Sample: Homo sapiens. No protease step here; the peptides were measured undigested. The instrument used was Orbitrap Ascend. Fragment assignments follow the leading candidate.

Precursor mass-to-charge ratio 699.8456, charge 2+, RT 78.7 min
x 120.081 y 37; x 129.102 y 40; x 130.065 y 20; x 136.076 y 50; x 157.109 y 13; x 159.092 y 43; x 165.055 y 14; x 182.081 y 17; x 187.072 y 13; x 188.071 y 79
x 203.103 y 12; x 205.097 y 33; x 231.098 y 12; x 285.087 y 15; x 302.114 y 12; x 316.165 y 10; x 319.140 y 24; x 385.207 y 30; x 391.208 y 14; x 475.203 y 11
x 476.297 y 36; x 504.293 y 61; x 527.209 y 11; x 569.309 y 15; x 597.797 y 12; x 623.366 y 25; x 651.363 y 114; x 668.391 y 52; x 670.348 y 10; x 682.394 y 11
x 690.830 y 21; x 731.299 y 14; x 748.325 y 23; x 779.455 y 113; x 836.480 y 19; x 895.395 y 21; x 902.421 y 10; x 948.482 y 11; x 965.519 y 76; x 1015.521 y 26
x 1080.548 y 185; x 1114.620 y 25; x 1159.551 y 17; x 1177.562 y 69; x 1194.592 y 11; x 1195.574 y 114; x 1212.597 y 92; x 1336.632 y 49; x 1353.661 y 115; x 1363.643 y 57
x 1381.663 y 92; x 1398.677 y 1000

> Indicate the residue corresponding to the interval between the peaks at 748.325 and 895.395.
A difference of 147.070 is observed; it matches phenylalanine (F), residue mass 147.068.

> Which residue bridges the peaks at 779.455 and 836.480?
A gap of 57.025 fits glycine (G), residue mass 57.021.

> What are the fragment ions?
205.097 [y1 +W]; 319.140 [y2 +N]; 748.325 [y6]; 895.395 [y7 +F]; 391.208 [b3 +RSF]; 504.293 [b4 +I]; 651.363 [b5 +F]; 779.455 [b6 +K]; 836.480 [b7 +G]; 965.519 [b8 +E]; 1080.548 [b9 +D]; 1194.592 [b10 +N]; 597.797 [b10(2+)]; 302.114 [y2-17]; 731.299 [y6-17]; 1177.562 [b10-17]; 476.297 [a4]; 623.366 [a5]; 1398.677 [precursor]; 120.081 [immonium F]; 159.092 [immonium W]

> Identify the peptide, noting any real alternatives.
  RSFIFKGEDNW [99%]